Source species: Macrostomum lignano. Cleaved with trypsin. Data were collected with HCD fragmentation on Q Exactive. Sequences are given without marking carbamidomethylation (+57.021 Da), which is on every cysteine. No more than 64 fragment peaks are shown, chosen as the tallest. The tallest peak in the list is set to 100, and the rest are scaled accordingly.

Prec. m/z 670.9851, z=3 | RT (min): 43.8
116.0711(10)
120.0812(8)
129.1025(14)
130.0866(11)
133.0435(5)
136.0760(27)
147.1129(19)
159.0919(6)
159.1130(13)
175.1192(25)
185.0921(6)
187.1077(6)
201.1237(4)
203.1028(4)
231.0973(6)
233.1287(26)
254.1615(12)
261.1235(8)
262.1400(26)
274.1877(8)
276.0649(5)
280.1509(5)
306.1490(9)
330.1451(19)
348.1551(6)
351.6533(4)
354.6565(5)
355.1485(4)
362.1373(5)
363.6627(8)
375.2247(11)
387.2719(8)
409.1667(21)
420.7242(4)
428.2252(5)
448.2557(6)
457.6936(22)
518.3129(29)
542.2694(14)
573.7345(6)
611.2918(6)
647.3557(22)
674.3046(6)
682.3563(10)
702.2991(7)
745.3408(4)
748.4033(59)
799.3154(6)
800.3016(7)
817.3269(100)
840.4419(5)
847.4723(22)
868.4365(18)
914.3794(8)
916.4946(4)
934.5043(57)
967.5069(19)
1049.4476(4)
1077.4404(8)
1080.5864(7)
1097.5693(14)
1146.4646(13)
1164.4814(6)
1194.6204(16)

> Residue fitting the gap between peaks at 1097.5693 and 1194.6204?
Here the gap is 97.0511, a match for proline (P) with its residue mass of 97.0528.

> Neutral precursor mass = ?
Take the m/z, subtract 1.00728, multiply what remains by 3, and you get 2009.933 Da.

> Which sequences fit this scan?
RPSSNCDPYSVTEMLVR 99%

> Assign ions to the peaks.
m/z 133.04: immonium C(cam)
m/z 136.08: immonium Y
m/z 159.11: int(SV-CO)
m/z 175.12: y1
m/z 185.09: int(PS)
m/z 187.11: int(SV)
m/z 201.12: int(VT)
m/z 203.10: int(TE-CO)
m/z 231.10: int(TE)
m/z 233.13: int(PY-CO)
m/z 254.16: b2
m/z 261.12: int(PY)
m/z 274.19: y2
m/z 276.06: int(CD)
m/z 330.15: int(PYS-H2O)
m/z 348.16: int(PYS)
m/z 351.65: b6^2
m/z 362.14: int(TEM)
m/z 387.27: y3
m/z 409.17: b7^2
m/z 428.23: b4
m/z 457.69: b8^2
m/z 518.31: y4
m/z 542.27: b5
m/z 573.73: b10-H2O^2
m/z 647.36: y5
m/z 674.30: a6
m/z 702.30: b6
m/z 748.40: y6
m/z 799.32: b7-H2O
m/z 800.30: b7-NH3
m/z 817.33: b7
m/z 847.47: y7
m/z 914.38: b8
m/z 916.49: y8-H2O
m/z 934.50: y8
m/z 1049.45: a9
m/z 1077.44: b9
m/z 1097.57: y9
m/z 1146.46: b10-H2O
m/z 1164.48: b10
m/z 1194.62: y10

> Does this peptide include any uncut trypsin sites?
There are none.